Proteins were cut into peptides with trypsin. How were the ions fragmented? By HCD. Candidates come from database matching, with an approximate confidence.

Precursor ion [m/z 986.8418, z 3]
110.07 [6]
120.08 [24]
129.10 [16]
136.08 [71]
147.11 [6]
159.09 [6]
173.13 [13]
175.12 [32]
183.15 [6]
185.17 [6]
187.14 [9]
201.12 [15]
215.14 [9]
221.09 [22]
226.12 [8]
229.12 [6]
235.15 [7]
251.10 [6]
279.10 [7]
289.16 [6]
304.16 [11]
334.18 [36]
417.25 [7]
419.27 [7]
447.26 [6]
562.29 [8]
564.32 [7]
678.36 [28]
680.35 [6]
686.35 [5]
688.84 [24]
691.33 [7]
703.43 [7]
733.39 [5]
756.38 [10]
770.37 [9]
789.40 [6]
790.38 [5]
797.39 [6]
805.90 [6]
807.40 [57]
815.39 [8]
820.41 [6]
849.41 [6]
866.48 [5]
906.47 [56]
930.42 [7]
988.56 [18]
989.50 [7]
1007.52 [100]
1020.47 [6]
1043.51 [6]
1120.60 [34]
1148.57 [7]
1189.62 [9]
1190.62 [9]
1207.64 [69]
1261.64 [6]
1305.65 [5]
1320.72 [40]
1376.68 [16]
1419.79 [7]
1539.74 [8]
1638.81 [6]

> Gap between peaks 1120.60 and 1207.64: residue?
The interval measures 87.04 and matches serine (S), residue mass 87.03.

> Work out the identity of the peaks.
175.12: y1 | 304.16: y2 | 417.25: y3 | 564.32: y4 | 678.36: y5 | 807.40: y6 | 906.47: y7 | 1007.52: y8 | 1120.60: y9 | 1207.64: y10 | 1320.72: y11 | 1419.79: y12 | 221.09: b2 | 334.18: b3 | 447.26: b4 | 562.29: b5 | 691.33: b6 | 1020.47: b9 | 1148.57: b10 | 1261.64: b11 | 1376.68: b12 | 688.84: b12++ | 1539.74: b13 | 770.37: b13++ | 1638.81: b14 | 789.40: y6-H2O | 989.50: y8-H2O | 1189.62: y10-H2O | 419.27: a4 | 173.13: internal LS-CO | 187.14: internal LT-CO | 201.12: internal LS | 215.14: internal LT | 229.12: internal LD | 251.10: internal DY-CO | 279.10: internal DY | 120.08: immonium F | 136.08: immonium Y | 1190.62: y10-H2O isotope

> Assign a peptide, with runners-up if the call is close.
YGLLDESQNKLDYVLSLTVENFLER - 0.99

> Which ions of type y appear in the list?
y1, y2, y3, y4, y5, y6, y7, y8, y9, y10, y11 and y12.

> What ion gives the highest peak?
The signal at m/z 1007.52 is annotated y8: the last 8 residues (TVENFLER), charge 1+.

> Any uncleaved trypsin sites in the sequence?
The peptide has 1, after K10.

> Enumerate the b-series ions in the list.
b2, b3, b4, b5, b6, b9, b10, b11, b12, b13 and b14.